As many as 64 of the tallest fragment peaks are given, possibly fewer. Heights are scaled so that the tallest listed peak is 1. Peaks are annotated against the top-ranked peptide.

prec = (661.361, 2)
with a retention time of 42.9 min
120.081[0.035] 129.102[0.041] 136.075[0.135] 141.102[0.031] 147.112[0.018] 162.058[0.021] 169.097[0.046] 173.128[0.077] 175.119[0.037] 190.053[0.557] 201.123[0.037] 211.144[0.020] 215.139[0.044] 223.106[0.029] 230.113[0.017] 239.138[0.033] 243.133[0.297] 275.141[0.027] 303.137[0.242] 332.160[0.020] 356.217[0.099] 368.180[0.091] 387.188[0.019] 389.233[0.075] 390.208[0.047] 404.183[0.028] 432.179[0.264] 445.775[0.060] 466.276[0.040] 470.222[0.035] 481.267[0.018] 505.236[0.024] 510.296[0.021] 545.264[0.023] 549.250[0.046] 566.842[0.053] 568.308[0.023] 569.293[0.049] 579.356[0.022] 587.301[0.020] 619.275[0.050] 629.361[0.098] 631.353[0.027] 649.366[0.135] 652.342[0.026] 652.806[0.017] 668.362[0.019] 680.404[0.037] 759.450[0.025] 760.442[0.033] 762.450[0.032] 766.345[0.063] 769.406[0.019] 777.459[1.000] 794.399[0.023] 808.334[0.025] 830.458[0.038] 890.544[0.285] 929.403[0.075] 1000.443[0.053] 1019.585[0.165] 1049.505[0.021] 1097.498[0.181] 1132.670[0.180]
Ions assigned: 777.459 is y6; 190.053 is b1; 243.133 is int(LE); 890.544 is y7; 432.179 is b3; 303.137 is b2; 1132.670 is y9; 1019.585 is y8; 136.075 is imm. Y; 356.217 is int(LEL); 629.361 is p-CH4SO++; 368.180 is b3-CH4SO; 389.233 is y6++; 445.775 is y7++; 566.842 is y9++; 215.139 is int(TI); 129.102 is y1-H2O; 466.276 is y3; 680.404 is y5; 239.138 is b2-CH4SO; 404.183 is a3; 275.141 is a2; 631.353 is int(PTIYR); 759.450 is y6-H2O; 545.264 is b4; 579.356 is y4; 510.296 is y8++; 162.058 is a1; 211.144 is int(LP); 147.112 is y1; 481.267 is b4-CH4SO
Peptide call: (ac)-M(ox)LELPTIYRK
Match confidence: high, 99%
Runners-up: none
Molecular formula: C60H100N14O17S
Explained intensity: 74%
Bond coverage: 8 of 9
Observed mass: 1320.707 Da
Residues whose order the peaks leave open: Y8-R9

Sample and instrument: The sample was obtained from Homo sapiens. Proteins were proteolysed with trypsin. Fragmentation by HCD.